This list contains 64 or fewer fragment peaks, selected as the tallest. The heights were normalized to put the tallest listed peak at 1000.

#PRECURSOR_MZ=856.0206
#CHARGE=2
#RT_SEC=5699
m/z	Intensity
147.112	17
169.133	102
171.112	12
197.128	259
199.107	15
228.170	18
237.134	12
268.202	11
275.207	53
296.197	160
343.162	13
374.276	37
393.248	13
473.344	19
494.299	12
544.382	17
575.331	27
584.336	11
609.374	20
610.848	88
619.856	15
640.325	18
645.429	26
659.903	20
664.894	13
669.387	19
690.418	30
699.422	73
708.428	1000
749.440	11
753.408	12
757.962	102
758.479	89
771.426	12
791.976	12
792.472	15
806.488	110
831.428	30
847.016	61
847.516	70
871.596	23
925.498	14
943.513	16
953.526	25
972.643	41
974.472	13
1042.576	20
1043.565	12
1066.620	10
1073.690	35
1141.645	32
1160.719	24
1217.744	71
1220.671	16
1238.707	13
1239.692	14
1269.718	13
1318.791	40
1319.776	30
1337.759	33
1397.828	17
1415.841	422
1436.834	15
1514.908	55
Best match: VPVPTGSTTILTAVVKK (confidence 99%)
Elemental formula: C78H139N19O23
Calculated mass: 1710.0291 Da
Precursor error: -1.4 ppm
Measured neutral mass: 1710.027 Da
Fragment annotation:
147.112,y1
275.207,y2
374.276,y3
473.344,y4
544.382,y5
645.429,y6
871.596,y8
972.643,y9
1073.690,y10
1160.719,y11
1217.744,y12
609.374,y12²⁺
1318.791,y13
659.903,y13²⁺
1415.841,y14
708.428,y14²⁺
1514.908,y15
757.962,y15²⁺
806.488,y16²⁺
197.128,b2
296.197,b3
393.248,b4
494.299,b5
953.526,b10
1066.620,b11
1238.707,b13
1337.759,b14
1436.834,b15
1397.828,y14-H2O
699.422,y14-H2O²⁺
749.440,y15-NH3²⁺
1220.671,b13-H2O
169.133,a2
268.202,a3
847.016,precursor-H2O²⁺
847.516,precursor-NH3²⁺
171.112,internal-AV
199.107,internal-PT
228.170,internal-VK
343.162,internal-PTGS

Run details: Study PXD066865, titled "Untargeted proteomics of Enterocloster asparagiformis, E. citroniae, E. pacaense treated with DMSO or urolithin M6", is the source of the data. Sample details: material: cell lysate; treatment: vehicle (DMSO); time: 4 h. Peptides were produced with trypsin as the protease. The instrument used was Orbitrap Fusion.